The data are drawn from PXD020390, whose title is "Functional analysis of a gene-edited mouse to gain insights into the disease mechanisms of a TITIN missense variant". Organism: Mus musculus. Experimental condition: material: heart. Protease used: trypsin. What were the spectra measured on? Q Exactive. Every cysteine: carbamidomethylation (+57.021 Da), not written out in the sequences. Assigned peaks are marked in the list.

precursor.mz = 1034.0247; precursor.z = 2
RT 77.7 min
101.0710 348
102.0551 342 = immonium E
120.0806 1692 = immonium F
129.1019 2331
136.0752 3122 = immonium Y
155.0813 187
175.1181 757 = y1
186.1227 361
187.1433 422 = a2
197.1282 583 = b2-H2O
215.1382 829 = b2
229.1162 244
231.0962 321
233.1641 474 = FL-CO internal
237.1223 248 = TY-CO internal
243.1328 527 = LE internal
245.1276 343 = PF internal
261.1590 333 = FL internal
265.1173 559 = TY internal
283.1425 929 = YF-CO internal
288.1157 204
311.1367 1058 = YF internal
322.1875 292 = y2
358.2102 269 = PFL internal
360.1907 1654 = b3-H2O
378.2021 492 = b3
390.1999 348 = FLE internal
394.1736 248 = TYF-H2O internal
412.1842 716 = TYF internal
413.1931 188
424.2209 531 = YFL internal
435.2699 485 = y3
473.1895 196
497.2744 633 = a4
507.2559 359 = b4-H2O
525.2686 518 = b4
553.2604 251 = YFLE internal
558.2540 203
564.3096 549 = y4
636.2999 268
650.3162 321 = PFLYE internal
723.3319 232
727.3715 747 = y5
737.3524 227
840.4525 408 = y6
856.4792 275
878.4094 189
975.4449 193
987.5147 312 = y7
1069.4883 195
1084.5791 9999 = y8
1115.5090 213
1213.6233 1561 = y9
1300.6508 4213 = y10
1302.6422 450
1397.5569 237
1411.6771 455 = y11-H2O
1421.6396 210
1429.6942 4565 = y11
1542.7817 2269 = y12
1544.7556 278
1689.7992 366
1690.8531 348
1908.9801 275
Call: LTYFLESEPFLYEIFR
P(correct): 99%
Monoisotopic mass: 2066.0401 Da
Mass error: -2.5 ppm
Intensity explained: 84%
Cleavages seen: 14 of 15
Protein match: Popeye domain-containing protein 1 (Popdc1, Q9ES83)
Location: 235-250
Species: Mus musculus
Residues whose order the peaks leave open: L1-T2